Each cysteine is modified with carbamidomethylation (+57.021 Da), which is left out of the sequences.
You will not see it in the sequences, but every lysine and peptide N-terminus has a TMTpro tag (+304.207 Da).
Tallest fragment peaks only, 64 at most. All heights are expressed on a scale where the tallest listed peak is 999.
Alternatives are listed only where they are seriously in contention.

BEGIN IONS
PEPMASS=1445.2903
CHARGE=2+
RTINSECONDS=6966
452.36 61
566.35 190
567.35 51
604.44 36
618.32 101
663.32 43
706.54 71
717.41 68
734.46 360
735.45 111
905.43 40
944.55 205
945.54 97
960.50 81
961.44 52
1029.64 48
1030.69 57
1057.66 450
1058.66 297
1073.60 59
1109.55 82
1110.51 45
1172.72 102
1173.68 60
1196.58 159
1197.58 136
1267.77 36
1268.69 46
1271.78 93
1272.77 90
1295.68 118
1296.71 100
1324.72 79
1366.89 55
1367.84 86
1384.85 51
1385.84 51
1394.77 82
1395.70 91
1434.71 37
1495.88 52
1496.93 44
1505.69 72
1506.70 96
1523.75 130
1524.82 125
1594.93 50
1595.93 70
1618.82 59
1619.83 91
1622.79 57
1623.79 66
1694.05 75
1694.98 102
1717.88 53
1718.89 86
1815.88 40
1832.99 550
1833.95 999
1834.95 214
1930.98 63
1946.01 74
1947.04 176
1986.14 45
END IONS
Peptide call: FNPAPLLPLVEVVSGFATDEAAATR, 0.99
Modified residues: only the fixed ones; Chemical formula: C126[13C]7H210N30[15N]2O39; Theoretical neutral mass: 2888.5608 Da; Precursor mass error: +1.8 ppm; Share of listed intensity explained: 61%; Backbone bonds with an ion: 14 of 24; Organism: Streptomyces formicae; Residues the ladder does not order: P5-L6, P8-L9, G15-F16, A17-D19, E20-R25
Assignments:
ion	m/z
y_18	1832.99
b_7	1057.66
b_4	734.46
b_7 iso1	1058.66
b_6	944.55
b_2	566.35
y_12	1196.58
y_12 iso1	1197.58
y_15	1523.75
y_15 iso1	1524.82
y_13	1295.68
b_4 iso1	735.45
y_6	618.32
y_13 iso1	1296.71
b_6 iso1	945.54
y_15-NH3	1506.70
y_17-NH3	1718.89
y_11	1109.55
y_14	1394.77
b_13	1694.05
y_19	1946.01
y_15-H2O	1505.69
a_4	706.54
b_4-NH3	717.41
y_16 iso1	1623.79
b_1	452.36
y_16	1622.79
b_10	1366.89
y_17-H2O	1717.88
b_11	1495.88
b_2 iso1	567.35
b_12	1594.93
a_7	1029.64
y_11 iso1	1110.51
b_11 iso1	1496.93
b_3	663.32
y_18-NH3	1815.88
y_9	905.43
b_9	1267.77

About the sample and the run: Sample source (organism): Streptomyces formicae. Sample conditions: material: whole-cell biomass; medium: SFM agar; time: 5 days growth. The proteins underwent trypsin digestion. Acquired on Orbitrap Eclipse with CID. MS2 resolution: low (0.5 m/z tolerance).